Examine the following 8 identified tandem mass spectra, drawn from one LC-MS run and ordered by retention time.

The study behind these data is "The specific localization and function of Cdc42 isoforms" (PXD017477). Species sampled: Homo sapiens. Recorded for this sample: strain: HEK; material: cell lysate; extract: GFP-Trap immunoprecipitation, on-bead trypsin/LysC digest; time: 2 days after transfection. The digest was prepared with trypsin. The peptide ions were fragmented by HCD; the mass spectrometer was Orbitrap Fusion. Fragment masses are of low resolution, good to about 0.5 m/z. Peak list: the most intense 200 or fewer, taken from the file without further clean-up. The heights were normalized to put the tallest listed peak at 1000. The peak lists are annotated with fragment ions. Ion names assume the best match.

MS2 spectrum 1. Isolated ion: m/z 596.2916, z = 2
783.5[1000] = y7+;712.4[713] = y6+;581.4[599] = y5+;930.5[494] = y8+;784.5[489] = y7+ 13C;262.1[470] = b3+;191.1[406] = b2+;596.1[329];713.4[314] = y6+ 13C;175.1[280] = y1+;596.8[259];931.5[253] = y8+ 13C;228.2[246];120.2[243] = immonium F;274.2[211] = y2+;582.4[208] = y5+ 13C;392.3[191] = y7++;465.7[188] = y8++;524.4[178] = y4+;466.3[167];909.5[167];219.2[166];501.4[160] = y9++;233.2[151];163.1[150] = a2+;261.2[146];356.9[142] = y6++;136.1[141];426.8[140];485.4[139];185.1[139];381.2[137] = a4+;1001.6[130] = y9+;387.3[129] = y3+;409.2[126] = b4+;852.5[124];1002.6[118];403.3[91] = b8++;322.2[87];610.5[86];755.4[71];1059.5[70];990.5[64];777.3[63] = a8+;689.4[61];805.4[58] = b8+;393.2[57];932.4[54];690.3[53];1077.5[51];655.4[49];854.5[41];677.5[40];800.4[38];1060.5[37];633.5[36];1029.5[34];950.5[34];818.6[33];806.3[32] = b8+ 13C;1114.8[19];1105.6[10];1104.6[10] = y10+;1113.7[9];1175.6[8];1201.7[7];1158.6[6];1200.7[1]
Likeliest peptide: SCAFAMGHLVR
Match confidence: 0.90

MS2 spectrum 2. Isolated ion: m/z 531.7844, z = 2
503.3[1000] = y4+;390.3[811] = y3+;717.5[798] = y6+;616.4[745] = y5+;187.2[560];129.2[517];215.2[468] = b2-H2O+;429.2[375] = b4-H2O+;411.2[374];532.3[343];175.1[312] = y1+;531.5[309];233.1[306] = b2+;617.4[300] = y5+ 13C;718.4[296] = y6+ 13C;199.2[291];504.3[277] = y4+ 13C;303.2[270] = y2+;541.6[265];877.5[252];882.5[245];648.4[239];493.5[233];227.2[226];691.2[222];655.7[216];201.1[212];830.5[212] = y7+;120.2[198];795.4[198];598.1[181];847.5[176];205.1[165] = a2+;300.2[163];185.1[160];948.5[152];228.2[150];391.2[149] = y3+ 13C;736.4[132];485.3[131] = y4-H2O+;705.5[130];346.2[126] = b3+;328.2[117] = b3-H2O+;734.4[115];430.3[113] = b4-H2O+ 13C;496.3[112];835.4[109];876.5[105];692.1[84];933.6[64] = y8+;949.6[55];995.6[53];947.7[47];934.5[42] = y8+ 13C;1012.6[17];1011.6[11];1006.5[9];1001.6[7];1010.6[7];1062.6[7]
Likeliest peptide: ECLTLLSQR
Match confidence: 0.90

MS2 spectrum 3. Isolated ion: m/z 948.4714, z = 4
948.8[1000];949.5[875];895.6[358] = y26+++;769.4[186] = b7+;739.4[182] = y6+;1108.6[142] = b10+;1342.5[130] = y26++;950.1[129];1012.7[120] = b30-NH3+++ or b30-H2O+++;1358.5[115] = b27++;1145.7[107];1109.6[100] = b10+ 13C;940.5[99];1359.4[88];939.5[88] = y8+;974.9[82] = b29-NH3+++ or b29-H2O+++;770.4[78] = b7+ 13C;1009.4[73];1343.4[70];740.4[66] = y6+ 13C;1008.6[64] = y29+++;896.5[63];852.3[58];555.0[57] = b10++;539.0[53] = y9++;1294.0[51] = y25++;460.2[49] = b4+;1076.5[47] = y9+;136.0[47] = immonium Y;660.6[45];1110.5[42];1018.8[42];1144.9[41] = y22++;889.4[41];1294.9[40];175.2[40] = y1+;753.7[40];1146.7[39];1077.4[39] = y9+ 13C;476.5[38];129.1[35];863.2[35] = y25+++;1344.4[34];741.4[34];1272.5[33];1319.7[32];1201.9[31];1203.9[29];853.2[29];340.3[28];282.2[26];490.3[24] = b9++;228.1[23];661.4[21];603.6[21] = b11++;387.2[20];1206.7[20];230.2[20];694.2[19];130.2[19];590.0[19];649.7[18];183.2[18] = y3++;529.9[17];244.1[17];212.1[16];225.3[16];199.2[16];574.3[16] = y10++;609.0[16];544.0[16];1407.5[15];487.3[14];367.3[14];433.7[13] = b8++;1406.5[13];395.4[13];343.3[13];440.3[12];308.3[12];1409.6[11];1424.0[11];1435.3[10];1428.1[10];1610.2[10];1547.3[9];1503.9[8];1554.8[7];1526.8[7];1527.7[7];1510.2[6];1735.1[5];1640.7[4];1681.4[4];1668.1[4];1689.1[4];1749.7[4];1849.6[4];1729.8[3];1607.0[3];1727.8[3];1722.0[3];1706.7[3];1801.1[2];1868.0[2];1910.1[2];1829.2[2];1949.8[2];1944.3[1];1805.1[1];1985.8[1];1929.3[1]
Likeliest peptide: TSDRPPDPLEPPSLPAERPGPPTPAAAHSIPYNSCR
Match confidence: 0.90

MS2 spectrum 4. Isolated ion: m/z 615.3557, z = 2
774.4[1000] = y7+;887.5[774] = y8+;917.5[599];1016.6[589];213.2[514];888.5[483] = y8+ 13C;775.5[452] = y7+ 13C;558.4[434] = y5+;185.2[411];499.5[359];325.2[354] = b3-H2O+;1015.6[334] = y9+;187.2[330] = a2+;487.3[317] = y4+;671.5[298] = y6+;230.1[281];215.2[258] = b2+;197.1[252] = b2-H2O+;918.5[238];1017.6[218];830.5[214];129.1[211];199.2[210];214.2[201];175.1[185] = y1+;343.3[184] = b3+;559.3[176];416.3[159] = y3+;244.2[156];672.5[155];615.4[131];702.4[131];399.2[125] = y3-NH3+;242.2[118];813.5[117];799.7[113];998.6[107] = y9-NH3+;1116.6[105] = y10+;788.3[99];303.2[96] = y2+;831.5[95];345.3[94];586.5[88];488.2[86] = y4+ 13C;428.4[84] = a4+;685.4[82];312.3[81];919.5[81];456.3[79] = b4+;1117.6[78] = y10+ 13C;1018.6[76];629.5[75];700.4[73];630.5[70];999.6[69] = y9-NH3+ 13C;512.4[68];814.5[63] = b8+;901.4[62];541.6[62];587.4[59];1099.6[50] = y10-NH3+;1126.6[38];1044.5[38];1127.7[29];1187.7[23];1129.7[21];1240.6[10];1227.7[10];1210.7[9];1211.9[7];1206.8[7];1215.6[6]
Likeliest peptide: ITQLCLAAIQR
Match confidence: 0.90

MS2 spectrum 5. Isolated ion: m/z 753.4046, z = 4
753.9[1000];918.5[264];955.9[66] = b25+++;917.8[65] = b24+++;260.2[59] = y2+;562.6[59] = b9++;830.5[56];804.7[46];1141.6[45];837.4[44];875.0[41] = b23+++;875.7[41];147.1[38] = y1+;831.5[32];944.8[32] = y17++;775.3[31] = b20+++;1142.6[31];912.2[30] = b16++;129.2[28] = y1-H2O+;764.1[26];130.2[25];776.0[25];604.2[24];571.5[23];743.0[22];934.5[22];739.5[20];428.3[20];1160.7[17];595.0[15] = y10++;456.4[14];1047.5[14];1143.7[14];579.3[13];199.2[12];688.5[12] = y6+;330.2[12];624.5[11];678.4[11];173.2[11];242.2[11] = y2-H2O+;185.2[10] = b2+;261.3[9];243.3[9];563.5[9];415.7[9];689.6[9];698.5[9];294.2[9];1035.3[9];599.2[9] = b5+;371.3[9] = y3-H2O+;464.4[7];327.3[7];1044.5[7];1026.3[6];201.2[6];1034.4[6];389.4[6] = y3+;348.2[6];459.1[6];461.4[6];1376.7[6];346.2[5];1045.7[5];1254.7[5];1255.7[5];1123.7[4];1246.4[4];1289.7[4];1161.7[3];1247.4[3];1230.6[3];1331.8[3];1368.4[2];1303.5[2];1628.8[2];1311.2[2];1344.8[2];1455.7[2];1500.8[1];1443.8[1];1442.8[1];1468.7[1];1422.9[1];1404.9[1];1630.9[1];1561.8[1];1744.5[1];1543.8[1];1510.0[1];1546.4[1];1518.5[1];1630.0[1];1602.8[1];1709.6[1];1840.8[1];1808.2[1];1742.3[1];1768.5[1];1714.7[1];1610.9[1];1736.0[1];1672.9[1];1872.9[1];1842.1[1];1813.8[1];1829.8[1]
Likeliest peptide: LALWDRRPDTTAPLTDRQTDSVLELK
Match confidence: 0.90
Elemental formula: C131H216N38O43
Intensity explained: 20%
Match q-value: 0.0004

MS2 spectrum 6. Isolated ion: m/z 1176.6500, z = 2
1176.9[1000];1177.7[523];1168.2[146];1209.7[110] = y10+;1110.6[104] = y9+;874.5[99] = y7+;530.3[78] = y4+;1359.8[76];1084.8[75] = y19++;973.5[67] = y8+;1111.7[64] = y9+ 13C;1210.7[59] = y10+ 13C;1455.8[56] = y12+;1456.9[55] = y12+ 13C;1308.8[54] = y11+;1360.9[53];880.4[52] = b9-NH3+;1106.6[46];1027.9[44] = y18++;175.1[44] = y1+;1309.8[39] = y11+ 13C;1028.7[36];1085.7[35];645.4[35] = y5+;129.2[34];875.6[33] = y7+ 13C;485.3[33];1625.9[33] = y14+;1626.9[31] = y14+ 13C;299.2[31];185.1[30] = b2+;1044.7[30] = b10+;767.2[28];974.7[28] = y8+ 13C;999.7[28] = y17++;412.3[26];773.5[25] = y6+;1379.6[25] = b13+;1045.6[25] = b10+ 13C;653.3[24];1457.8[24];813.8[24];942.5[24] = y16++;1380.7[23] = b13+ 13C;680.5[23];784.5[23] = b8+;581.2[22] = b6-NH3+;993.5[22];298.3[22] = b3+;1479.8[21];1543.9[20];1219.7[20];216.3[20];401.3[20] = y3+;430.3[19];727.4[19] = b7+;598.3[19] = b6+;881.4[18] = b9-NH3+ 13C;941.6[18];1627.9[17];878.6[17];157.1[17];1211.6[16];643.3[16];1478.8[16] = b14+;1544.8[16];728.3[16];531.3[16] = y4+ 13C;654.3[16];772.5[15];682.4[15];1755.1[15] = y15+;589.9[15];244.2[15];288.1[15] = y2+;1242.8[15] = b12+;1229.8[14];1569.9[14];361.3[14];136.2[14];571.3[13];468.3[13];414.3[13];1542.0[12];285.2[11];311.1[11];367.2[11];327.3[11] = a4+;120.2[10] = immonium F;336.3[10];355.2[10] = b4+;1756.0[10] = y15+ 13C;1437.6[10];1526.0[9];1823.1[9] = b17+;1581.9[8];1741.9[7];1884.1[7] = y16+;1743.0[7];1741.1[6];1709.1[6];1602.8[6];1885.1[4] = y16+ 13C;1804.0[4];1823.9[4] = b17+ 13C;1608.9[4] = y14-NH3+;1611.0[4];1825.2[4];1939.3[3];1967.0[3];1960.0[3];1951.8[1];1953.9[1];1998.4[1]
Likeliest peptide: IALGNEEGLFVVHVTKDEIIR
Match confidence: 0.99
Elemental formula: C106H174N28O32
Intensity explained: 38%
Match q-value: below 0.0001

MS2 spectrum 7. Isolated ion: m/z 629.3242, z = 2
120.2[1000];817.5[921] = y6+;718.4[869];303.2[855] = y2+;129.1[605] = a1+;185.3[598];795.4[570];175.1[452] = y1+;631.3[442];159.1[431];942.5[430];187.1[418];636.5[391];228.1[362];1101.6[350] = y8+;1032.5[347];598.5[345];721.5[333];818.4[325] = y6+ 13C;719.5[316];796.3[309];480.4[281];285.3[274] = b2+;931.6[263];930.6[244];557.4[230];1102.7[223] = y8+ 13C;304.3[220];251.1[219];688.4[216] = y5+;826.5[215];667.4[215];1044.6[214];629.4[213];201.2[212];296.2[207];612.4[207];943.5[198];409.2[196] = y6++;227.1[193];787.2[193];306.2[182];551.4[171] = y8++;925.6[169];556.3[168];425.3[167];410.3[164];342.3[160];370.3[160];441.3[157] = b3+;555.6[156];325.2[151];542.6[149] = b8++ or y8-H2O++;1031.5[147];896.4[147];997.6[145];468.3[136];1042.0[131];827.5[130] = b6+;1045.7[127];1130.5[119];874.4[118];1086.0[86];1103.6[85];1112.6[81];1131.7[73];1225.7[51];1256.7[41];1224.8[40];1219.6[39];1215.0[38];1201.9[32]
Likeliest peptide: RQREEQQQR
Match confidence: 0.98
Elemental formula: C48H84N22O18
Intensity explained: 27%
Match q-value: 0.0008

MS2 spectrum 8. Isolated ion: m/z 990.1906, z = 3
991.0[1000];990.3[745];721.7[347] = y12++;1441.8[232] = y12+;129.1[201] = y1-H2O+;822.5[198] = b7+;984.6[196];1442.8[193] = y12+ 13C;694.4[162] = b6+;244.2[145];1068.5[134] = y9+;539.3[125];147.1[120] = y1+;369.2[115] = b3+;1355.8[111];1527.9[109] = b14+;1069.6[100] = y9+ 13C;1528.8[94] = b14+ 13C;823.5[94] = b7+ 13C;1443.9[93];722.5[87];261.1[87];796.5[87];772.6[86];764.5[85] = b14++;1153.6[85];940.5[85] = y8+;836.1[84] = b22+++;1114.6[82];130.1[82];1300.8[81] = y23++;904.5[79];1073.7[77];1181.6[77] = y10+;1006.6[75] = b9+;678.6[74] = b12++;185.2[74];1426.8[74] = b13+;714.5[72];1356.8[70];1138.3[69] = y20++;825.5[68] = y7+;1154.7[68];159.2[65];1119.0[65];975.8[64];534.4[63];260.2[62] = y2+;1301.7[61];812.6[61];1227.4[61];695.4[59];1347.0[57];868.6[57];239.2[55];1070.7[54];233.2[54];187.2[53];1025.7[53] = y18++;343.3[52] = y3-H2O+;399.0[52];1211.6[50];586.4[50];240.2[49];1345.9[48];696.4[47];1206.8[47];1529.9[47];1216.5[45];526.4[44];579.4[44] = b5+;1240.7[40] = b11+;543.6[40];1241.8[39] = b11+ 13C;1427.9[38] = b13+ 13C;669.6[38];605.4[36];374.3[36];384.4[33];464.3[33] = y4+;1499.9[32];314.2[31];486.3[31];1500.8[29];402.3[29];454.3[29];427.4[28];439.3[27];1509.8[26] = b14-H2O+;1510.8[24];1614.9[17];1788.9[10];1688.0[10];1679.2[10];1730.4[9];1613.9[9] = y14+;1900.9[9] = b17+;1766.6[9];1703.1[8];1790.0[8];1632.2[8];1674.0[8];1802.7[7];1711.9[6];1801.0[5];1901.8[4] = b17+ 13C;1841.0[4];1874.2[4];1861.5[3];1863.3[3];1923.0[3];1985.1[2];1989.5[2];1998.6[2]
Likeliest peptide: VIRPLDQPSSFDATPYIKDLFTCTIK
Match confidence: 0.90